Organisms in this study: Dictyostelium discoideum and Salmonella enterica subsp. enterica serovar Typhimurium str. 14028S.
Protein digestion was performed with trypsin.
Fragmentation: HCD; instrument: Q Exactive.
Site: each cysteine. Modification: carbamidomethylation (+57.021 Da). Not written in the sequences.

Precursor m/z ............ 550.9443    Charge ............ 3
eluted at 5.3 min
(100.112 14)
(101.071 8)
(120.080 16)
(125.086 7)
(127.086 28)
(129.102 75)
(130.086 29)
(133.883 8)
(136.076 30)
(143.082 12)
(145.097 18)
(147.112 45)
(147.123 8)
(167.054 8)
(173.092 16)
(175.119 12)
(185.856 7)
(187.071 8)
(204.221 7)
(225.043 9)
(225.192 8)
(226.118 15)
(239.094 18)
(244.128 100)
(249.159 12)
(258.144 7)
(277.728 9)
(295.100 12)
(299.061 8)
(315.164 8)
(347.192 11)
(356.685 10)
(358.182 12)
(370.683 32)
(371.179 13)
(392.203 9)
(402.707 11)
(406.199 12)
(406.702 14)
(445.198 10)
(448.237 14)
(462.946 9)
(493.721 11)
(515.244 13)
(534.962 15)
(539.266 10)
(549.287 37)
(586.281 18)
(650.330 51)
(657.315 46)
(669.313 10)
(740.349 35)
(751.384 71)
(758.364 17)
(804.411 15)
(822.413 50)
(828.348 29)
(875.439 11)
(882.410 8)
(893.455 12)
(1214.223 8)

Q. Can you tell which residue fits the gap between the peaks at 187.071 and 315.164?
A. The residue matching the gap of 128.093 is lysine (K), residue mass 128.095.

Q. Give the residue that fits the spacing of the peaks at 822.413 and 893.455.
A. The interval measures 71.042 and matches alanine (A), residue mass 71.037.

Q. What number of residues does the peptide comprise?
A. 17 residues.

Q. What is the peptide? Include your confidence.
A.
- ADKEAAATAATTTTAEK - 0.99

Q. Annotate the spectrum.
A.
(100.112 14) unassigned
(101.071 8) unassigned
(120.080 16) unassigned
(125.086 7) unassigned
(127.086 28) unassigned
(129.102 75) y1-H2O
(130.086 29) y1-NH3
(133.883 8) unassigned
(136.076 30) unassigned
(143.082 12) internal AA
(145.097 18) internal AT-CO
(147.112 45) y1
(147.123 8) unassigned
(167.054 8) unassigned
(173.092 16) internal AT
(175.119 12) unassigned
(185.856 7) unassigned
(187.071 8) b2
(204.221 7) unassigned
(225.043 9) unassigned
(225.192 8) unassigned
(226.118 15) unassigned
(239.094 18) unassigned
(244.128 100) internal DK
(249.159 12) unassigned
(258.144 7) y2-H2O
(277.728 9) unassigned
(295.100 12) unassigned
(299.061 8) unassigned
(315.164 8) b3
(347.192 11) y3
(356.685 10) unassigned
(358.182 12) unassigned
(370.683 32) b8-H2O 2+
(371.179 13) b8-NH3 2+
(392.203 9) unassigned
(402.707 11) y8-H2O 2+
(406.199 12) b9-H2O 2+
(406.702 14) unassigned
(445.198 10) unassigned
(448.237 14) y4
(462.946 9) unassigned
(493.721 11) unassigned
(515.244 13) b5
(534.962 15) unassigned
(539.266 10) unassigned
(549.287 37) y5
(586.281 18) b6
(650.330 51) y6
(657.315 46) b7
(669.313 10) unassigned
(740.349 35) b8-H2O
(751.384 71) y7
(758.364 17) b8
(804.411 15) y8-H2O
(822.413 50) y8
(828.348 29) unassigned
(875.439 11) y9-H2O
(882.410 8) unassigned
(893.455 12) y9
(1214.223 8) unassigned

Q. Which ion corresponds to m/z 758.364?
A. m/z 758.364: b8, the first 8 residues (ADKEAAAT), charge 1+.